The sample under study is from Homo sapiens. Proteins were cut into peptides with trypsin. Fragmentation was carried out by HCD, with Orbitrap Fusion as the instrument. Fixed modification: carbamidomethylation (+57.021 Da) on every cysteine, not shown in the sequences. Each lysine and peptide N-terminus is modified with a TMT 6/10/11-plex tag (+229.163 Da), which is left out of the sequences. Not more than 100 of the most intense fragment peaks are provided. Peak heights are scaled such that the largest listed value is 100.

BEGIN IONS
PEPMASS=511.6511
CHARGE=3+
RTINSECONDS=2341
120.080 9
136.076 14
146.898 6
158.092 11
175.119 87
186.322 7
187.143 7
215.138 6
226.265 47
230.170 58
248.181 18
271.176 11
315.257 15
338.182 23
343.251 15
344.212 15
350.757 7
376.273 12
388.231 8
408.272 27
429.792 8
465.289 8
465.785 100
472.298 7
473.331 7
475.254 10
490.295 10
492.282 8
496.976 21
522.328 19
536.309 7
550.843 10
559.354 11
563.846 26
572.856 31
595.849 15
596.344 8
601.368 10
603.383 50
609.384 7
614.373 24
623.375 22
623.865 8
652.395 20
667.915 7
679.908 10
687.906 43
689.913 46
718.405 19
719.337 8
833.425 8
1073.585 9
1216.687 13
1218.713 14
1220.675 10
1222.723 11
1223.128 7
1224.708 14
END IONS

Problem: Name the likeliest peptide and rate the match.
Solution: IKDDLTTIR - confident, 99%

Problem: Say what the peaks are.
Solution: 175.119 (y1+ +R), 490.295 (y4+ +TTI), 603.383 (y5+ +L), 718.405 (y6+ +D), 833.425 (y7+ +D), 595.849 (y8++ +K), 343.251 (b1+ +I), 350.757 (b2++ +K), 408.272 (b3++ +D), 465.785 (b4++ +D), 522.328 (b5++ +L), 572.856 (b6++ +T), 623.375 (b7++ +T), 679.908 (b8++ +I), 158.092 (y1-NH3+), 271.176 (y2-NH3+), 563.846 (b6-H2O++), 614.373 (b7-H2O++), 315.257 (a1+), 187.143 (internal-LT-CO), 215.138 (internal-LT), 230.170 (cleaved tag)

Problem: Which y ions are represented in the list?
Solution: y1, y4, y5, y6, y7 and y8.

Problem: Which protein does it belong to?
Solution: HAUS augmin-like complex subunit 6 (HAUS6, Q7Z4H7), residues 358 to 366.